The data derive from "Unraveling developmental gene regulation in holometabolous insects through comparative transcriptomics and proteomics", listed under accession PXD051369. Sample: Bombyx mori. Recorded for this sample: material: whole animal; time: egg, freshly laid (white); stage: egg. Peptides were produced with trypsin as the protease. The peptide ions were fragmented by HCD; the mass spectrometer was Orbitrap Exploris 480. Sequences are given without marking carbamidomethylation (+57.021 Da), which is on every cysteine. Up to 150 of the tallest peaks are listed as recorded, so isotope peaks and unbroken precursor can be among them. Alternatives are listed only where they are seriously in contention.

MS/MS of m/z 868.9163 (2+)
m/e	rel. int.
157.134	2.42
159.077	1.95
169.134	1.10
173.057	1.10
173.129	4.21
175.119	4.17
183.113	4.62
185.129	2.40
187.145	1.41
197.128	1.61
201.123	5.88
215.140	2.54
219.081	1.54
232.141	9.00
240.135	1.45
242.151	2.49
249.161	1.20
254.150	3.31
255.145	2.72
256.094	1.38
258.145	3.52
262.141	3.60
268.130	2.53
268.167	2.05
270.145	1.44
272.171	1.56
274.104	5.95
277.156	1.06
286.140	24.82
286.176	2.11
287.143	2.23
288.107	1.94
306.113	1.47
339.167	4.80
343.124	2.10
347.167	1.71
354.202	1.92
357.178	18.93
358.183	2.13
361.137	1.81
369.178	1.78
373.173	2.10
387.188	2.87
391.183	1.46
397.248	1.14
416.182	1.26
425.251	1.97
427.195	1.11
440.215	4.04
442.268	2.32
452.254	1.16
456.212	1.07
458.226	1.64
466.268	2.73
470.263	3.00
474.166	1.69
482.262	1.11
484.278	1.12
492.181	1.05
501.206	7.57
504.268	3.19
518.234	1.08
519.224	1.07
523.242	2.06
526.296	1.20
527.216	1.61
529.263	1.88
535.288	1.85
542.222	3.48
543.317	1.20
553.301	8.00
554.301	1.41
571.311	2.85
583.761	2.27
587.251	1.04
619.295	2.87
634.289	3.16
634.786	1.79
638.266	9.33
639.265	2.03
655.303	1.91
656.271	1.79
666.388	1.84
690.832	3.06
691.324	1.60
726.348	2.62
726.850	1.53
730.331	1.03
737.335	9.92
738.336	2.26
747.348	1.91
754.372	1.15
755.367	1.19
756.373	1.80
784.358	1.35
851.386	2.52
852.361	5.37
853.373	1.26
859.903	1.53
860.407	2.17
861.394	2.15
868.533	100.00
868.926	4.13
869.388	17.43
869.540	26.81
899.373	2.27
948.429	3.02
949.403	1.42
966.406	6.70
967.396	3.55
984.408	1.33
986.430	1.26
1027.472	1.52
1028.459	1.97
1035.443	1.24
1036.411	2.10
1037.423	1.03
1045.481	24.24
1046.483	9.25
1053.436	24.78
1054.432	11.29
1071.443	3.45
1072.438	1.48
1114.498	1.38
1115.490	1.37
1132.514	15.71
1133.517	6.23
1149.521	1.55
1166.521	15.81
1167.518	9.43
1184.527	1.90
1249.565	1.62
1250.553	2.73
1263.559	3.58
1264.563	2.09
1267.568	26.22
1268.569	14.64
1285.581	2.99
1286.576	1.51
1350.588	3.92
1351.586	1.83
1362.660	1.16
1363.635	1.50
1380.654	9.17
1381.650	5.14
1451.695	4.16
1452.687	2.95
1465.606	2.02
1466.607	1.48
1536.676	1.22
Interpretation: DGLALTLSNDVHGN[Ammonia-loss]DGR, 0.75 / none of these, 0.25
Assignments: 175.119: y1+ +R | 232.141: y2+ +G | 347.167: y3+ +D | 501.206: y5+ +GN[Ammonia-loss] | 638.266: y6+ +H | 737.335: y7+ +V | 852.361: y8+ +D | 966.406: y9+ +N | 1053.436: y10+ +S | 1166.521: y11+ +L | 583.761: y11++ | 1267.568: y12+ +T | 634.289: y12++ | 1380.654: y13+ +L | 690.832: y13++ | 1451.695: y14+ +A | 726.348: y14++ | 173.057: b2+ +DG | 286.140: b3+ +L | 357.178: b4+ +A | 470.263: b5+ +L | 571.311: b6+ +T | 1036.411: y10-NH3+ | 1249.565: y12-H2O+ | 1250.553: y12-NH3+ | 1363.635: y13-NH3+ | 268.130: b3-H2O+ | 339.167: b4-H2O+ | 452.254: b5-H2O+ | 553.301: b6-H2O+ | 666.388: b7-H2O+ | 258.145: a3+ | 442.268: a5+ | 543.317: a6+ | 859.903: p-H2O++ | 860.407: p-NH3++ | 157.134: int LA-CO | 173.129: int LS-CO | 183.113: int LS-H2O | 185.129: int LA | 187.145: int LT-CO | 197.128: int LT-H2O | 201.123: int LS | 215.140: int LT | 242.151: int GLA | 268.167: int ALT-H2O | 286.176: int ALT | 416.182: int SNDV | 287.143: b3+ isotope | 358.183: b4+ isotope | 554.301: b6-H2O+ isotope | 634.786: y12++ isotope | 639.265: y6+ isotope | 726.850: y14++ isotope | 738.336: y7+ isotope | 1037.423: y10-NH3+ isotope | 1054.432: y10+ isotope | 1167.518: y11+ isotope | 1268.569: y12+ isotope | 1381.650: y13+ isotope | 1452.687: y14+ isotope